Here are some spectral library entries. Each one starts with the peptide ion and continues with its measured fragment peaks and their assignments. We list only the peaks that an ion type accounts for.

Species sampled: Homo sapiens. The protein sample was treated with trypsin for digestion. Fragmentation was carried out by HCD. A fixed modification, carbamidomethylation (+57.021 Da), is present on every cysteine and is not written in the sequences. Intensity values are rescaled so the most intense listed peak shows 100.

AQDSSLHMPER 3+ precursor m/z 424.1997
Mz 110.071 Int 85 = imm(H)
Mz 175.119 Int 63 = y1
Mz 183.076 Int 29 = b2-NH3
Mz 200.102 Int 20 = b2
Mz 201.123 Int 11 = internal-SL
Mz 203.066 Int 9 = internal-DS
Mz 269.107 Int 11 = internal-HM
Mz 335.160 Int 61 = y5++
Mz 384.188 Int 11 = y3-NH3
Mz 391.702 Int 15 = y6++
Mz 401.214 Int 100 = y3
Mz 435.219 Int 15 = y7++
Mz 478.734 Int 24 = y8++
Mz 532.254 Int 90 = y4
Mz 536.248 Int 35 = y9++
Mz 591.764 Int 38 = y10-NH3++
Mz 669.313 Int 86 = y5
Mz 782.398 Int 13 = y6
Mz 869.432 Int 8 = y7
Mz 956.463 Int 4 = y8
Mz 1071.486 Int 2 = y9
Reliability: 99%